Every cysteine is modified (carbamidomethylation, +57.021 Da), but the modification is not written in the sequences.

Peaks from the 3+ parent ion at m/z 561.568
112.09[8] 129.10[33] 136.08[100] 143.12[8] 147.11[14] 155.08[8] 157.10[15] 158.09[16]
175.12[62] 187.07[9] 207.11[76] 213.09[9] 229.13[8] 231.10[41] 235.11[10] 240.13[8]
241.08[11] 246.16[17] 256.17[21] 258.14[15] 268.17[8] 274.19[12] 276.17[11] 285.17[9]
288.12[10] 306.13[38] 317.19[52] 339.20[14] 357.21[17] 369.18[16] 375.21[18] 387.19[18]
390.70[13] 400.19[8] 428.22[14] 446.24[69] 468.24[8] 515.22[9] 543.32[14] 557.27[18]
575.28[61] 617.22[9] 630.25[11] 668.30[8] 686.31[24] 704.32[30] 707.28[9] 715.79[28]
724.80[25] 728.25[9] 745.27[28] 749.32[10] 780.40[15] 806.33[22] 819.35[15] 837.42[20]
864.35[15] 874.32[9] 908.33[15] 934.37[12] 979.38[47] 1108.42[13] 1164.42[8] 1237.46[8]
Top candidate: AYQRN(+0.98)DDDEEEAAR (0.80); AYQ(+0.98)RNDDDEEEAAR (0.20)
Same sequence; the site is what is uncertain.
Precursor neutral mass: 1681.682 Da
Peak labels, taking the likeliest candidate: Imm-Y 136.08; a2 207.11; y4 446.24; y1 175.12; y5 575.28; y3 317.19; b8 979.38; y6 704.32; y12-H2O^2 715.79; y12^2 724.80; y6-H2O 686.31; y13^2 806.33; y5-H2O 557.27; y2 246.16; y1-NH3 158.09; b7 864.35; y7 819.35; y4-H2O 428.22; b9 1108.42; y8 934.37; b6 749.32; b2 235.11; int QRN(+0.98)D 515.22; int QR 285.17; Imm-R-NH3 112.09; y2-NH3 229.13; b10 1237.46; int QRN(+0.98) 400.19; y10 1164.42

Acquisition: The origin of the sample is Homo sapiens. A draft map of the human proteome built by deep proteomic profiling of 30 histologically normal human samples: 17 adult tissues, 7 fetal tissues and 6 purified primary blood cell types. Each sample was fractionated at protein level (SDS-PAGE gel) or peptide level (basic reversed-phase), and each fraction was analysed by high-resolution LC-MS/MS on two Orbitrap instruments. Conditions of this sample: clinical group: histologically normal; time: adult; material: urinary bladder; extract: SDS-PAGE gel protein fractionation; method: gel fractionation, LTQ Orbitrap Elite; fraction: 11. The spectra were recorded with HCD fragmentation.